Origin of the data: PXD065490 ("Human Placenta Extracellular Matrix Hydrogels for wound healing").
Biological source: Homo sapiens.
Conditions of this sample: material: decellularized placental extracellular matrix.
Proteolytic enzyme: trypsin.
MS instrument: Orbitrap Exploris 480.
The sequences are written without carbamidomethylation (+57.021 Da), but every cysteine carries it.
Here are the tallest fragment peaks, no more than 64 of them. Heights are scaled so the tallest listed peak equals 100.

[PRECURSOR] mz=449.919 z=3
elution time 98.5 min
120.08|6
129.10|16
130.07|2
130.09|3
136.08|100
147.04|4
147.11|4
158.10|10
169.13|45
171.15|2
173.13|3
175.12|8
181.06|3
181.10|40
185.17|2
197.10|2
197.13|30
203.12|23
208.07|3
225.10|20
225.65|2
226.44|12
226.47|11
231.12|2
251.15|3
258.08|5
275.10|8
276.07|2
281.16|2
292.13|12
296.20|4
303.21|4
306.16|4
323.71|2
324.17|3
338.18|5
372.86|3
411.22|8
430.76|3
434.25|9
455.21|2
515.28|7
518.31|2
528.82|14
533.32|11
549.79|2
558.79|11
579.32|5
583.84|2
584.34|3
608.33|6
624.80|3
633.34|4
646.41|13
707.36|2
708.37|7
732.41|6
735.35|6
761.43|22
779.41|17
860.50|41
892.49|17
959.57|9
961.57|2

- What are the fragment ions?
  y1+ 147.11; y2+ 303.21; y3+ 434.25; y4+ 533.32; y5+ 646.41; y5++ 323.71; y6+ 761.43; y7+ 860.50; y7++ 430.76; y8+ 959.57; y9++ 528.82; b2+ 292.13; y1-H2O+ 129.10; y1-NH3+ 130.09; y10-H2O++ 583.84; y10-NH3++ 584.34; b2-NH3+ 275.10; int(PV-CO) 169.13; int(PV) 197.13; int(PVV) 296.20; int(PVVD) 411.22; Y immonium 136.08

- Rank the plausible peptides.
  - YQPVVDLVMRK: 99%
Probable co-eluting peptide: MVSHLAEEFKR (3+), giving y1+ 175.12; b2+ 231.12; b4+ 455.21; y4+ 579.32; y5+ 708.37; y6+ 779.41; y7+ 892.49